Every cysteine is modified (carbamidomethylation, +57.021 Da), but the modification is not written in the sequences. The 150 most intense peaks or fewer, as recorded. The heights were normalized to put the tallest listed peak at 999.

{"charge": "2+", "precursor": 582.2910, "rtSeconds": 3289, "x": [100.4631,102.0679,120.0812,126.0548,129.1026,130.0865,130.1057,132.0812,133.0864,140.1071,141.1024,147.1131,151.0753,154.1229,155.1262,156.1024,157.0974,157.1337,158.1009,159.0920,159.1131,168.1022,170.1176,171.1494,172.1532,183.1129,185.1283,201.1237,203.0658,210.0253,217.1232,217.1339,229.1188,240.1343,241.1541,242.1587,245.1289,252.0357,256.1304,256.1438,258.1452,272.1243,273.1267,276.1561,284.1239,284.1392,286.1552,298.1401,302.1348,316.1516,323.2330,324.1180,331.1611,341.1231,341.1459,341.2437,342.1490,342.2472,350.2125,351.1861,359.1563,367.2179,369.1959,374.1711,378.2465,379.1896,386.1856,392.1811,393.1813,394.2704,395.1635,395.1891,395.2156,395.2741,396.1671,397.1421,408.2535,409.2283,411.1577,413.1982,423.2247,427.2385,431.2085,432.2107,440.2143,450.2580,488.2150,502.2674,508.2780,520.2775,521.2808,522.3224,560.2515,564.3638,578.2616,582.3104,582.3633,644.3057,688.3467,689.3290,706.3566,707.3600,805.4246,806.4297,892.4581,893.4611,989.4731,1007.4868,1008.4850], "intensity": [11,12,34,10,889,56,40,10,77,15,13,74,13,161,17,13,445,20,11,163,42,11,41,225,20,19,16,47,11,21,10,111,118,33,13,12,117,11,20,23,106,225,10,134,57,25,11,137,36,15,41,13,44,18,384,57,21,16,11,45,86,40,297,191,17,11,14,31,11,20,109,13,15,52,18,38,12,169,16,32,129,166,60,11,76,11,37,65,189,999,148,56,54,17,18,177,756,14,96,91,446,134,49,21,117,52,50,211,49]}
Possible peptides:
  (carb)-IDSVWPFEK (90%)
Modified residues: carbamylation on the N-terminus
Molecular formula: C55H78N12O16
Monoisotopic mass: 1162.5659 Da
Precursor mass error: +1.4 ppm
Intensity explained: 63%
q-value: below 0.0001
Protein: Synaptic vesicle membrane protein VAT-1 homolog (Vat1, Q62465)
Protein positions: 371-379
Species: Mus musculus
Measured neutral mass: 1162.567 Da
Order not shown by the fragments: none
Fragment annotation: 147.1131 -> y1 | 276.1561 -> y2 | 423.2247 -> y3 | 520.2775 -> y4 | 706.3566 -> y5 | 805.4246 -> y6 | 892.4581 -> y7 | 1007.4868 -> y8 | 157.0974 -> b1 | 272.1243 -> b2 | 359.1563 -> b3 | 644.3057 -> b5 | 130.0865 -> y1-NH3 | 258.1452 -> y2-H2O | 502.2674 -> y4-H2O | 688.3467 -> y5-H2O | 689.3290 -> y5-NH3 | 989.4731 -> y8-H2O | 341.1459 -> b3-H2O | 440.2143 -> b4-H2O | 129.1026 -> a1 | 331.1611 -> a3 | 203.0658 -> internal-DS | 217.1339 -> internal-PF-CO | 245.1289 -> internal-PF | 256.1438 -> internal-WP-CO | 284.1239 -> internal-DSV-H2O | 284.1392 -> internal-WP | 286.1552 -> internal-VW | 302.1348 -> internal-DSV | 374.1711 -> internal-PFE | 431.2085 -> internal-WPF | 488.2150 -> internal-DSVW | 560.2515 -> internal-WPFE | 120.0812 -> F immonium | 159.0920 -> W immonium | 130.1057 -> a1 isotope | 158.1009 -> b1 isotope | 273.1267 -> b2 isotope | 342.1490 -> b3-H2O isotope | 432.2107 -> internal-WPF isotope | 521.2808 -> y4 isotope | 707.3600 -> y5 isotope | 806.4297 -> y6 isotope | 893.4611 -> y7 isotope | 1008.4850 -> y8 isotope

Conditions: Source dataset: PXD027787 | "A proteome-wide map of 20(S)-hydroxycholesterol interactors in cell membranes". The sample comes from Mus musculus. Conditions of this sample: strain: NIH3T3; material: cell lysate; extract: biotinylated 20(S)-hydroxycholesterol probe pulldown. Proteins were digested with trypsin. Fragmentation type: HCD.